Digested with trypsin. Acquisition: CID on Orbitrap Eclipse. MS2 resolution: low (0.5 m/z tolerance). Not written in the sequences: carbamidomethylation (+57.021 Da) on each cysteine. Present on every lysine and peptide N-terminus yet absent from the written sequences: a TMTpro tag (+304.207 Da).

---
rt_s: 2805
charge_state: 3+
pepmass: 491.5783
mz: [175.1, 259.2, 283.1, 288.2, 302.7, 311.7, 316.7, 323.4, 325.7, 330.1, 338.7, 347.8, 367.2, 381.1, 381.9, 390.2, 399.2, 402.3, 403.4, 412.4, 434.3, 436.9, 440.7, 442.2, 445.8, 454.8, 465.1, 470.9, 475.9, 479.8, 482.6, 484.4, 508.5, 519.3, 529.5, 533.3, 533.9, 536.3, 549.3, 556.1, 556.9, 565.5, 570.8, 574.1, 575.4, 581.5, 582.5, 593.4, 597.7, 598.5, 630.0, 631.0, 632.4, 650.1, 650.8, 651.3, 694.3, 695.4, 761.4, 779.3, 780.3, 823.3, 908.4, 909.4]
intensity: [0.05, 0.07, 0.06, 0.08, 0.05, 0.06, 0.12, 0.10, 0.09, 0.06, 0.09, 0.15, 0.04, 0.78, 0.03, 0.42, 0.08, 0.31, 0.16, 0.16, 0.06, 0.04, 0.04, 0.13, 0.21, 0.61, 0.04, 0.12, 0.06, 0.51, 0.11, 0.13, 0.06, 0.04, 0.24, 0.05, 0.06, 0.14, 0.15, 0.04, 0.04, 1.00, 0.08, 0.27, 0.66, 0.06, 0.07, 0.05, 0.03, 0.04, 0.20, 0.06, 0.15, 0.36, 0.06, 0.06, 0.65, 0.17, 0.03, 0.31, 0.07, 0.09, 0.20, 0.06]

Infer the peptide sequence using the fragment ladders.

Charge 3+ and m/z 491.5783 put the neutral mass of the precursor at 1471.713 Da.

y-ion ladder, read starting at the C-terminus, from H2O plus a proton (19.018):
y1 175.1: +156.1 = R
y2 288.2: +113.1 = L/I
y3 402.3: +114.1 = N
y4 565.5: +163.2 = Y
y5 694.3: +128.8 = E
y6 823.3: +129.0 = E
Last y ion to whole peptide (MH+): 649.4 = a gap (residues unknown)

b series (read from the N-terminus; start 1.007, a proton):
b1 434.3: +433.3 = E with the terminal +304.21
b2 549.3: +115.0 = D
b4 779.3: +230.0 = possibly D + D, or E + T, or M + V
b5 908.4: +129.1 = E

b 549.3 plus y 823.3 differs from the neutral mass plus two protons by 101.1 = T

The peptide matched here is EDTEEYNLR; its mass is calculated as 1471.712 Da. The masses do not tell L from I, so that choice is not read from the ladders.

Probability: 99%
Peak annotations: y4+ = 565.5; b4-H2O++ = 381.1; y5+ = 694.3; b5++ = 454.8; b4++ = 390.2; b8++ = 650.1; y3+ = 402.3; b4+ = 779.3; b5-H2O++ = 445.8; b5+ = 908.4; y5+ isotope = 695.4; y6++ = 412.4; b2+ = 549.3; b3-H2O+ = 632.4; y5++ = 347.8; b6++ = 536.3; b3++ = 325.7; y5-H2O++ = 338.7; y6+ = 823.3; y2+ = 288.2; b4+ isotope = 780.3; y4++ = 283.1; b5+ isotope = 909.4; b1+ = 434.3; y1+ = 175.1; b7++ = 593.4; b4-H2O+ = 761.4